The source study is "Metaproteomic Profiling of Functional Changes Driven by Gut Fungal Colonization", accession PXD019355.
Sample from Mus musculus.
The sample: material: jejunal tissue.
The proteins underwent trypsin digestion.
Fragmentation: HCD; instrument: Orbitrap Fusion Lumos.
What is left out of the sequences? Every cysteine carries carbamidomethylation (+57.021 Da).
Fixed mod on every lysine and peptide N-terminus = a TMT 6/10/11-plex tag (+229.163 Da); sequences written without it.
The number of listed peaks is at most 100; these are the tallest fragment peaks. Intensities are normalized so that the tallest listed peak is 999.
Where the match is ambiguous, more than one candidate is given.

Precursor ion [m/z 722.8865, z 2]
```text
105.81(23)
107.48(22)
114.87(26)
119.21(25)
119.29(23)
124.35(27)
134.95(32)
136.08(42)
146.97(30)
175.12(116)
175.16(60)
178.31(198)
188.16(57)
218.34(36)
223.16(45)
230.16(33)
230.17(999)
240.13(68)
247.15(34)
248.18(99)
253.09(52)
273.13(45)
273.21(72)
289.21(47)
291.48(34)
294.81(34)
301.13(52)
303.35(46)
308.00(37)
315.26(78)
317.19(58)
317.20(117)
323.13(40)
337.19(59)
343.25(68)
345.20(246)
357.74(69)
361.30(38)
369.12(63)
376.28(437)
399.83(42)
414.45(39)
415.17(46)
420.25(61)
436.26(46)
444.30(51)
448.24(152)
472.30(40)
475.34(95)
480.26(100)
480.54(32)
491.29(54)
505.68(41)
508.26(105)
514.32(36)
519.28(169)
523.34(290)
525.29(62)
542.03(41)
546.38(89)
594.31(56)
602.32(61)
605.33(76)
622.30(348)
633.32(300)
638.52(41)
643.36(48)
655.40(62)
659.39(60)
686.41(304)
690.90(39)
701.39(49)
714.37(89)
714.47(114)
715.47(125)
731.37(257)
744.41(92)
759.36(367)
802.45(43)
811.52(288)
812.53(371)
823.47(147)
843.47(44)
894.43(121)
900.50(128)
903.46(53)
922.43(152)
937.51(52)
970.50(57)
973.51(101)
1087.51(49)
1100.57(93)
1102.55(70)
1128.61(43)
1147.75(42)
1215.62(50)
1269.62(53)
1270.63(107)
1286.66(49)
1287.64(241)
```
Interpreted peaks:
immonium Y	136.08
cleaved tag	230.17
a1	317.20
b1	345.20
y1	376.28
internal-YNH	415.17
a2	480.26
b2	508.26
y2	523.34
a3	594.31
b3	622.30
y3	686.41
parent-NH3^2+	714.37
a4	731.37
b4	759.36
y4	823.47
a5	894.43
b5	922.43
y5	937.51
y6	1100.57
Potential peptides:
1) DYNHYFK (0.99)
Modifications: only the fixed ones
Molecular formula: C63[13C]8H99N13[15N]2O17
Theoretical neutral mass: 1443.7552 Da
Error: +2.2 ppm
Bonds covered: 6 of 6
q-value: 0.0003
Species: Mus musculus
Observed mass: 1443.758 Da